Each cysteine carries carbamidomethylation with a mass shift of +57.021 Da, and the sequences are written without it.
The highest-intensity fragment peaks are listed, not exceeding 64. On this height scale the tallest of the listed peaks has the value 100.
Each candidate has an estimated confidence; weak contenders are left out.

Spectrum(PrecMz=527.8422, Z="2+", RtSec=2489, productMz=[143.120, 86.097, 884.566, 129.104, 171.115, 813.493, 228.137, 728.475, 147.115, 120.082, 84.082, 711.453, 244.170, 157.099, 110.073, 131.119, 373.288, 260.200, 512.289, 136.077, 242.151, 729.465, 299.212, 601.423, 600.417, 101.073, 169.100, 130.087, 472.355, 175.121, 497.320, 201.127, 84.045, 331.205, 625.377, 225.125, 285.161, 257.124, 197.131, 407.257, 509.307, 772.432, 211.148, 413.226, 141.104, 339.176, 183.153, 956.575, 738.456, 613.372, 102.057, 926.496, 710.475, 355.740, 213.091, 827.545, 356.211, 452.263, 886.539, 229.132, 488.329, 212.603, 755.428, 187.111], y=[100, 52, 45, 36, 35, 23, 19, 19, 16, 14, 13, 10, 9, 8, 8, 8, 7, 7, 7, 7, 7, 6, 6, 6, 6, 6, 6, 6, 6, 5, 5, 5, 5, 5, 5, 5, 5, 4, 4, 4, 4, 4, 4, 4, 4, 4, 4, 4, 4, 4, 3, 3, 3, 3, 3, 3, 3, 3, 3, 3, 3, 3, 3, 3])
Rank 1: AVGVQQVLLK, high, 99%
Modifications: none; Chemical formula: C48H87N13O13; Calculated monoisotopic mass: 1053.6546 Da; Intensity explained: 64%; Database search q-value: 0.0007; Protein match: Importin-7 (IPO7, O95373); Taxon: Homo sapiens; Order not shown by the fragments: A1-V2
Interpreted peaks: 84.045 [imm Q-NH3]; 84.082 [imm K-NH3]; 86.097 [imm L/I]; 101.073 [imm Q]; 129.104 [y1-H2O]; 130.087 [y1-NH3]; 143.120 [a2]; 147.115 [y1]; 157.099 [VG internal]; 171.115 [b2]; 228.137 [b3]; 260.200 [y2]; 285.161 [GVQ internal]; 373.288 [y3]; 472.355 [y4]; 600.417 [y5]; 711.453 [y6-NH3]; 728.475 [y6]; 827.545 [y7]; 884.566 [y8]

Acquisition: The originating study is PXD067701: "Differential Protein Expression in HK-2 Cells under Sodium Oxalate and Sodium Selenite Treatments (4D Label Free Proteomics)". The sample was obtained from Homo sapiens. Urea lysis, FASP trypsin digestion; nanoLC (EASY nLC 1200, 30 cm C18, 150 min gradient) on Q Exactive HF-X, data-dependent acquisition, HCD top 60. Digested with trypsin. Fragmentation | HCD.